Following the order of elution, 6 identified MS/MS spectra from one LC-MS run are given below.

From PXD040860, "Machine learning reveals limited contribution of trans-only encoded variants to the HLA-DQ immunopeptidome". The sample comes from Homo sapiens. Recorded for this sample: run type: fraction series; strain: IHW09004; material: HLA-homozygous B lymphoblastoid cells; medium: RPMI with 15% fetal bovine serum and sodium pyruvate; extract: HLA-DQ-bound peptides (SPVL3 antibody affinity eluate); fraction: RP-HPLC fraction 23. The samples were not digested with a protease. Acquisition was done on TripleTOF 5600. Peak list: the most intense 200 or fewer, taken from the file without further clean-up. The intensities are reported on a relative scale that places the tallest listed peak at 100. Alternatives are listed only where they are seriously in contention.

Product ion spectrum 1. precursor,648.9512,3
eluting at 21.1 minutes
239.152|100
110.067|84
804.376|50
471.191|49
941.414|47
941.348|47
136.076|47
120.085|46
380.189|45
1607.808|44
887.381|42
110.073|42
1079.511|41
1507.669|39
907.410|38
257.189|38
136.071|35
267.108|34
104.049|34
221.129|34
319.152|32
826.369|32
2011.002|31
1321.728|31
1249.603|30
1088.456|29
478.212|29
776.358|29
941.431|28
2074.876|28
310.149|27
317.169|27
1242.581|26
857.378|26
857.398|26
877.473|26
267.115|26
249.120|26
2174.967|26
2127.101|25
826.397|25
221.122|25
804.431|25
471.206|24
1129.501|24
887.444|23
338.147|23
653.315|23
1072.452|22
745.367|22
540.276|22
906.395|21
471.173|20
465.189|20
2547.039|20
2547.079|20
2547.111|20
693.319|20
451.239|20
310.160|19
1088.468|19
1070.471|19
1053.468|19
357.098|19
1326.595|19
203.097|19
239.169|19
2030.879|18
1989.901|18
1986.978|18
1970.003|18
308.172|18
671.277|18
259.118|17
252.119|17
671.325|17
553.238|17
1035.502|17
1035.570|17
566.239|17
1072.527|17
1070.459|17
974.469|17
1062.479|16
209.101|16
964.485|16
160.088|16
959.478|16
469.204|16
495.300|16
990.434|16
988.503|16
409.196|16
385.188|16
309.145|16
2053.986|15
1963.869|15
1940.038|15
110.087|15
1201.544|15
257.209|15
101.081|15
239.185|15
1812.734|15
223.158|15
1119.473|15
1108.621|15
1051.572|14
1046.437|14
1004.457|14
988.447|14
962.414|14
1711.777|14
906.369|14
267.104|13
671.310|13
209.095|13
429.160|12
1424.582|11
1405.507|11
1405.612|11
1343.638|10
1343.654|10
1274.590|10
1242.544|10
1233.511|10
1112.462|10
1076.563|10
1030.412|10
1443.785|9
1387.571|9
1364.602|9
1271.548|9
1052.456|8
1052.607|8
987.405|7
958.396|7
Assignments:
- y4, 471.191
- y7 +NQI, 826.369
- y8 +D, 941.414
- y8 2+, 471.206
- y9 +F, 1088.468
- y10 +W, 1274.590
- y11 +M, 1405.612
- y15 2+, 907.410
- b5, 540.276
- b6 +M, 671.277
- b7 +W, 857.378
- b8 +F, 1004.457
- b9 +D, 1119.473
- b10 +N, 1233.511
- b15 2+, 906.395
- y5-H2O, 566.239
- y9-H2O, 1070.459
- y11-H2O, 1387.571
- b4-H2O, 385.188
- b6-H2O, 653.315
- a1, 104.049
- imm. H, 110.073
Candidate peptides:
* MTVAHMWFDNQIHEAD [almost certain]
Molecular formula: C85H121N23O26S2 | Measured neutral mass: 1943.832 Da

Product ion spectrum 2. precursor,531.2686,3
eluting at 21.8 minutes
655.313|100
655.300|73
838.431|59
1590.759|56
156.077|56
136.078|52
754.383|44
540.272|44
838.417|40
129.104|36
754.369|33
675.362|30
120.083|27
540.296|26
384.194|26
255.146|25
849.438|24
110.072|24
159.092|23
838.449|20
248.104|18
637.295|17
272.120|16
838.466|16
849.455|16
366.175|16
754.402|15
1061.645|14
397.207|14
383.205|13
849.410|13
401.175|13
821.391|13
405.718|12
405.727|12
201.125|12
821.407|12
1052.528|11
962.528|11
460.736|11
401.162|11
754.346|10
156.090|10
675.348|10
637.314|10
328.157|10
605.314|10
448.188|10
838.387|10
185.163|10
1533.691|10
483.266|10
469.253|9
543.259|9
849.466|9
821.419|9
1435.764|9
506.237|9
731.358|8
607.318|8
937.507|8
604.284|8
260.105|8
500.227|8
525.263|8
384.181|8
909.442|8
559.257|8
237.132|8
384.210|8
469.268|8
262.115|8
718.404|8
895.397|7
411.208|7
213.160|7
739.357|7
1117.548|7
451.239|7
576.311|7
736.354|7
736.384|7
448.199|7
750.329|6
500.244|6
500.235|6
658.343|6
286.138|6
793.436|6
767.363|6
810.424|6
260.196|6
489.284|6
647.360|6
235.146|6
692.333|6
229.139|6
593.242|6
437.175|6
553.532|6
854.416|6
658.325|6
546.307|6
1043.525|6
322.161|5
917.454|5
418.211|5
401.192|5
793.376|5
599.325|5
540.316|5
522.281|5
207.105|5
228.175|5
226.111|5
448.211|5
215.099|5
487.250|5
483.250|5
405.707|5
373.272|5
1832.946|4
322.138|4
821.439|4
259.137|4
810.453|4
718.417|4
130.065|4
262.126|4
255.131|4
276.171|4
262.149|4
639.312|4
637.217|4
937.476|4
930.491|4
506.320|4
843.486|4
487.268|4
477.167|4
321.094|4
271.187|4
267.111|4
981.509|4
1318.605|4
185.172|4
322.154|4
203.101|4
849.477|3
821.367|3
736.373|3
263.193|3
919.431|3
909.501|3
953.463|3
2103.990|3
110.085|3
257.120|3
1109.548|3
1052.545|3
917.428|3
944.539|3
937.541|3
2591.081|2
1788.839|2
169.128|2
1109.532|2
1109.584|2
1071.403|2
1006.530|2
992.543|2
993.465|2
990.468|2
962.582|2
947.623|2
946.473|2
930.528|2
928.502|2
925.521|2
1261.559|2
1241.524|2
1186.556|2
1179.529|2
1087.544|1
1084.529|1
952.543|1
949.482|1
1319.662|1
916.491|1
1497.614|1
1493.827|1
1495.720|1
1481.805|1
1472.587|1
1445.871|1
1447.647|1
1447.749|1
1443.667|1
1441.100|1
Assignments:
- y1 +H, 156.077
- y2 +V, 255.146
- y3 +E, 384.194
- y4 +V, 483.266
- y5 +G, 540.272
- y6 +D, 655.300
- y6 2+, 328.157
- y7 +V, 754.369
- y8 +Y, 917.428
- b2 +VK, 228.175
- b4 +FN, 489.284
- b5 +W, 675.362
- b6 +Y, 838.431
- b7 +V, 937.507
- b7 2+, 469.253
- b8 +D, 1052.528
- b9 +G, 1109.548
- y2-H2O, 237.132
- y3-H2O, 366.175
- y5-H2O, 522.281
- y6-H2O, 637.295
- y7-H2O, 736.354
- y9-H2O 2+, 543.259
- b5-NH3, 658.343
- b6-NH3, 821.391
- b6-NH3 2+, 411.208
- b7-NH3 2+, 460.736
- b11-H2O, 1319.662
- a5, 647.360
- a6, 810.424
- a7, 909.501
- precursor-H2O 3+, 525.263
- internal-VDG, 272.120
- internal-GVE, 286.138
- internal-DGVE, 401.162
- internal-FNW, 448.199
- imm. H, 110.072
- imm. F, 120.083
- imm. Y, 136.078
- imm. W, 159.092
Candidate peptides:
* VKFNWYVDGVEVH [almost certain]
Molecular formula: C76H106N18O20 | Measured neutral mass: 1590.784 Da

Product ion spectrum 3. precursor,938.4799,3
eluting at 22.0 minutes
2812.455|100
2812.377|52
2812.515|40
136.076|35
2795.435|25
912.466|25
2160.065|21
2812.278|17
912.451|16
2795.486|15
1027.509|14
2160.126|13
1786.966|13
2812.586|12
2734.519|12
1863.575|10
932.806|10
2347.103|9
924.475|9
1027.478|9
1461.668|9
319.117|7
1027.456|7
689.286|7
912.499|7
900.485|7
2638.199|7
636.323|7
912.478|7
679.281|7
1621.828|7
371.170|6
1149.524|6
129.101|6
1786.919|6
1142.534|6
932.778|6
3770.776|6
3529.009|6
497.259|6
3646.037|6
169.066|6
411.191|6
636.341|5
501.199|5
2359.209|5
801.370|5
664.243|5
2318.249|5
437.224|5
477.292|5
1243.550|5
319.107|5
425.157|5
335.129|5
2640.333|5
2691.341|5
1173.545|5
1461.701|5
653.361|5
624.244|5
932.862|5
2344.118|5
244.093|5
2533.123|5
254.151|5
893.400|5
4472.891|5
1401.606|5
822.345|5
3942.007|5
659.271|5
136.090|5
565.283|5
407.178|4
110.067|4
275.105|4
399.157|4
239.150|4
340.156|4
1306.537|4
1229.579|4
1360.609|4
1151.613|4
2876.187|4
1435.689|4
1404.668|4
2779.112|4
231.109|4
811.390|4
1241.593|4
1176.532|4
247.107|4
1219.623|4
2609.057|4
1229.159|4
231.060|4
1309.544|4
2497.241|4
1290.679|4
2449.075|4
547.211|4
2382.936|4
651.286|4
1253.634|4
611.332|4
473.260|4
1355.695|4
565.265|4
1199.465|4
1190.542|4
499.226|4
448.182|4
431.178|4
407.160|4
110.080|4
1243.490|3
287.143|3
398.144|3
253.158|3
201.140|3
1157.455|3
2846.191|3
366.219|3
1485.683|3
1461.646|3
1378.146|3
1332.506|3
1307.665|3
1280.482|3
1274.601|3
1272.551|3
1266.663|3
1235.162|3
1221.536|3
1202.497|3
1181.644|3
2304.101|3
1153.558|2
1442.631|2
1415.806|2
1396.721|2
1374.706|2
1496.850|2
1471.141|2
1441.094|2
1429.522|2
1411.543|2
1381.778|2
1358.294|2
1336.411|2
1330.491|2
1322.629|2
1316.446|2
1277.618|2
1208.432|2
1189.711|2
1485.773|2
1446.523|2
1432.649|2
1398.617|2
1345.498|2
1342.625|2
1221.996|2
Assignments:
- y3 +RFD, 437.224
- y6 +QFV, 811.390
- y7 +T, 912.451
- y8 +D, 1027.478
- y9 +D, 1142.534
- y10 +V, 1241.593
- y11 +Y, 1404.668
- y12 +G, 1461.668
- y20, 2347.103
- b2 +RP, 254.151
- b6, 653.361
- b11, 1253.634
- b16, 1786.919
- y23-NH3, 2640.333
- b6-NH3, 636.323
- b21-H2O, 2359.209
- precursor-NH3 3+, 932.806
- imm. Y, 136.076
Candidate peptides:
* RPGRGEPRFISVGYVDDTQFVRFD [highly likely]
Molecular formula: C126H189N37O37 | Measured neutral mass: 2812.418 Da

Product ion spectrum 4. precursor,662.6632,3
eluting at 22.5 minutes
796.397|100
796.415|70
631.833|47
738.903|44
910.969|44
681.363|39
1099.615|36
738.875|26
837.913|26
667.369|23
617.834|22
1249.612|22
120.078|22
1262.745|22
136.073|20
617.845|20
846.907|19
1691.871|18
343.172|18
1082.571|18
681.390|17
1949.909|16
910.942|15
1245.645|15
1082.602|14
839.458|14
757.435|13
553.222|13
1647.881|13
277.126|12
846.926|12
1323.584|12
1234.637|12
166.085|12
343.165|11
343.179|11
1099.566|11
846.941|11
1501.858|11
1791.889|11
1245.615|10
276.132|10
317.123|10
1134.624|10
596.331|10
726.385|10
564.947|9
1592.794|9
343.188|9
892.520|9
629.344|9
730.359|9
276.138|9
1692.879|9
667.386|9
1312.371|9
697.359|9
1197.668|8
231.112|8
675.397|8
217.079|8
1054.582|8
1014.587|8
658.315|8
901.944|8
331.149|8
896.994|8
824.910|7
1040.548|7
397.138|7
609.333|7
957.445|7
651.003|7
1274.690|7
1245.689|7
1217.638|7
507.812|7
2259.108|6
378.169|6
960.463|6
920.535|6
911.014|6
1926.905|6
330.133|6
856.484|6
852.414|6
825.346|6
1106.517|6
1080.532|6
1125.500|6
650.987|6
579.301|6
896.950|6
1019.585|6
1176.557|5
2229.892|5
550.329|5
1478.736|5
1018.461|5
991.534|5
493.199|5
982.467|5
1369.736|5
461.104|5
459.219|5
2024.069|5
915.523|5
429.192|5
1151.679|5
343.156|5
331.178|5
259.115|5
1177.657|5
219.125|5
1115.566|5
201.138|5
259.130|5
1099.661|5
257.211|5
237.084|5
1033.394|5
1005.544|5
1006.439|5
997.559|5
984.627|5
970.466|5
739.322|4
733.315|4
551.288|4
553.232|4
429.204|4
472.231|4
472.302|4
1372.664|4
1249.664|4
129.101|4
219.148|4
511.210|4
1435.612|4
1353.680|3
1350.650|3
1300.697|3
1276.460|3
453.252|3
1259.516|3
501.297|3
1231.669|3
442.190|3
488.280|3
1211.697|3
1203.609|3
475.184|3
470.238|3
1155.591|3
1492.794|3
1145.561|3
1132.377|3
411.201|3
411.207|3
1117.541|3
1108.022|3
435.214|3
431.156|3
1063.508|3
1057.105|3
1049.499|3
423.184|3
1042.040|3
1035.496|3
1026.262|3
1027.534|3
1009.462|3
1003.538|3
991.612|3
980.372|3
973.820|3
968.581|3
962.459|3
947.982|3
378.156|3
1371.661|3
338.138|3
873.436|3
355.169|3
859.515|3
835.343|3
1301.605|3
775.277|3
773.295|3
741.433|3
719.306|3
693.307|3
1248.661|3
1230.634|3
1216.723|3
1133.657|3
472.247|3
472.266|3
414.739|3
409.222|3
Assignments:
- y1 +F, 166.085
- b3 +RGE, 343.172
- b5 +PR, 596.331
- b7 +FI, 856.484
- b8 2+ +S, 472.266
- b10 +VG, 1099.615
- b11 2+ +Y, 631.833
- b12 2+ +V, 681.363
- b13 2+ +D, 738.875
- b14 2+ +D, 796.397
- b15 2+ +T, 846.926
- b16 2+ +Q, 910.942
- y2-H2O, 276.132
- y2-NH3, 277.126
- y3-NH3, 378.169
- y4-NH3, 493.199
- y12-H2O, 1372.664
- b4-NH3, 423.184
- b5-NH3, 579.301
- b6-NH3, 726.385
- b7-NH3, 839.458
- b10-NH3, 1082.571
- b11-NH3, 1245.645
- b13-NH3 2+, 730.359
- b15-H2O 2+, 837.913
- b16-H2O 2+, 901.944
- internal-VDD, 330.133
- imm. F, 120.078
- imm. Y, 136.073
Candidate peptides:
* RGEPRFISVGYVDDTQF [almost certain]
Molecular formula: C89H132N24O28 | Measured neutral mass: 1984.968 Da

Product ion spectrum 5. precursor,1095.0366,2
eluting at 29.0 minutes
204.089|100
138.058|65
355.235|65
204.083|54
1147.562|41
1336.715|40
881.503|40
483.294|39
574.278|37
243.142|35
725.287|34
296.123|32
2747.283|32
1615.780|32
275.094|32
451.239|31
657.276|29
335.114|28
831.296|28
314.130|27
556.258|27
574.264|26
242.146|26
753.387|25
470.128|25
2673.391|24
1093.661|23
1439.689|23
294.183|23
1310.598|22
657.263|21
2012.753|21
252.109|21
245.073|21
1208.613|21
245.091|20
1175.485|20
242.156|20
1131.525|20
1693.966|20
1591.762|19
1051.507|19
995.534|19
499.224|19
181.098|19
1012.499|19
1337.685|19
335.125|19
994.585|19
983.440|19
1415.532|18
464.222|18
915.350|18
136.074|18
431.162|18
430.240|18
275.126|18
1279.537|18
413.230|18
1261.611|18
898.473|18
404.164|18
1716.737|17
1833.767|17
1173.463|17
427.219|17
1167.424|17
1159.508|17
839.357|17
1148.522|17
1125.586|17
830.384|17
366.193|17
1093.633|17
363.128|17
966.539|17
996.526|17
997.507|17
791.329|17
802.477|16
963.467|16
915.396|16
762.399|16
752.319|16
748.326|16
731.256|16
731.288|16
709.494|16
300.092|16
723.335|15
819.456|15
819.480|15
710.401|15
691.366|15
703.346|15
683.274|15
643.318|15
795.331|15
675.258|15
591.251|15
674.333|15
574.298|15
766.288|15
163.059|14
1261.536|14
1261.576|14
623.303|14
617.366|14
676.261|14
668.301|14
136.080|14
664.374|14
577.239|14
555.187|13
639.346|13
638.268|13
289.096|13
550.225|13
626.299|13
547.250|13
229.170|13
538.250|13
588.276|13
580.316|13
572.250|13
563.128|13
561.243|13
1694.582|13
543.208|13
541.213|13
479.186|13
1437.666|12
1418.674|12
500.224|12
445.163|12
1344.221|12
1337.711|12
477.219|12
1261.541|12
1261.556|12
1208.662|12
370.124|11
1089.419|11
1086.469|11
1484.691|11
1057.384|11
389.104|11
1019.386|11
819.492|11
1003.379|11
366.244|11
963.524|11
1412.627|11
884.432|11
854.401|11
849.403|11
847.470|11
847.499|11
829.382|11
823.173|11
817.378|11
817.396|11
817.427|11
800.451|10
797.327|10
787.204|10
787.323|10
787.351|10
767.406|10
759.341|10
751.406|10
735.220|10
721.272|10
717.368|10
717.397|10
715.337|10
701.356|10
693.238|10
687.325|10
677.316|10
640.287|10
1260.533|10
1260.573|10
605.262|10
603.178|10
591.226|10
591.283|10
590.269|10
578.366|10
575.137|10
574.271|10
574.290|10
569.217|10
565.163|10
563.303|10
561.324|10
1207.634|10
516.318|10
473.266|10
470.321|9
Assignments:
- y4, 477.219
- y5 +P, 574.278
- y13 2+, 797.327
- b2 +IQ, 242.146
- b3 +L, 355.235
- b6 +IQN, 710.401
- b7 +H, 847.470
- b8 +F, 994.585
- b10 +VD, 1208.613
- b11 +E, 1337.685
- b13 +YD, 1615.780
- y2-H2O, 245.073
- y5-H2O, 556.258
- y12-H2O 2+, 731.288
- b5-H2O, 578.366
- b15-H2O 2+, 898.473
- a7, 819.480
- precursor-NH3 2+, 1086.469
- imm. Y, 136.074
Candidate peptides:
* IQLIQNHFVDEYDPTIED [highly likely]
Molecular formula: C98H145N23O34 | Measured neutral mass: 2188.059 Da

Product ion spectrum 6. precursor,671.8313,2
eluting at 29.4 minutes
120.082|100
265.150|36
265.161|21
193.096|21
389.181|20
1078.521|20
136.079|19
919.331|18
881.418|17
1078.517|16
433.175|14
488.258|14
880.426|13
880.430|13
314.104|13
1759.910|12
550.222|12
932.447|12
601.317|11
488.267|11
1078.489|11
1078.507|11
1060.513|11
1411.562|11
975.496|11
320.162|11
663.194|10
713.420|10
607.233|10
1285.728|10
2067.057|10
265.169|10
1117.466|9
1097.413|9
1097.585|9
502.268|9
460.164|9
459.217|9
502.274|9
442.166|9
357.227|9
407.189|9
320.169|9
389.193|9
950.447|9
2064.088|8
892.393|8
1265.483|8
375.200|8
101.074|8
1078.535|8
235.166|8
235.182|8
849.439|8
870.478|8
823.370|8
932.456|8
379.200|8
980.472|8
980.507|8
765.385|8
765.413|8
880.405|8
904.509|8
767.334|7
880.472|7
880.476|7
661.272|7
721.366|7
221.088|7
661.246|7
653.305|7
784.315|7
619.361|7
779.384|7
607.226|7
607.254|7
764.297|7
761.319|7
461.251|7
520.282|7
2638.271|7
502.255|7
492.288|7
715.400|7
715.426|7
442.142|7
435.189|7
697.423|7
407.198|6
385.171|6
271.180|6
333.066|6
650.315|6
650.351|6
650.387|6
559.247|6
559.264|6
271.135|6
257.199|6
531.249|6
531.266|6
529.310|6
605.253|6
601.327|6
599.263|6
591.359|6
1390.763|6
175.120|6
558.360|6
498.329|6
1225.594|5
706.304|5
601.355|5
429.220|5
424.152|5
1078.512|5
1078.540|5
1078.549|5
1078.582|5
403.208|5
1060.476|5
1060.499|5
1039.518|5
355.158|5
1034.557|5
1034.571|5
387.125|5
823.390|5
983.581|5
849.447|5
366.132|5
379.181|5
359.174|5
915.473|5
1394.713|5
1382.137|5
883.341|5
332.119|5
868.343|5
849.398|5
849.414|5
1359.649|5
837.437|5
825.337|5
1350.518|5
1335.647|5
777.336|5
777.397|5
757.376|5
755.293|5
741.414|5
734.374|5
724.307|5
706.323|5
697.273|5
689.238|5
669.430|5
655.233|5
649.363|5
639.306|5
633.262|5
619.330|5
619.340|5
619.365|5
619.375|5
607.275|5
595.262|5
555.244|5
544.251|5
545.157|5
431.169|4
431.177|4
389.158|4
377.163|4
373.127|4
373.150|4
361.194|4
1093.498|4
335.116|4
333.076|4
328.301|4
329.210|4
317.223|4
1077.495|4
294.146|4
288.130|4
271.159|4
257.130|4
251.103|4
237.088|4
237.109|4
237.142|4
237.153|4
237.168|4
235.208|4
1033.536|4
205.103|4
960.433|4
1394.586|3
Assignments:
- y2 +FV, 265.150
- y6, 724.307
- y7 +V, 823.370
- b4, 357.227
- b5 +Y, 520.282
- b6 +V, 619.361
- b7 +D, 734.374
- b8 +D, 849.398
- b9 +T, 950.447
- b10 +Q, 1078.507
- b11 +F, 1225.594
- y3-H2O, 375.200
- y6-H2O, 706.304
- b5-H2O, 502.268
- b6-H2O, 601.317
- b9-H2O, 932.447
- b10-H2O, 1060.513
- a5, 492.288
- a6, 591.359
- internal-VGY, 320.162
- internal-SVGY, 407.189
- internal-VDDT, 431.177
- internal-GYVD, 435.189
- internal-DDTQ, 460.164
- imm. Q, 101.074
- imm. F, 120.082
Candidate peptides:
* ISVGYVDDTQFV [highly likely]
Molecular formula: C61H91N13O21 | Measured neutral mass: 1341.648 Da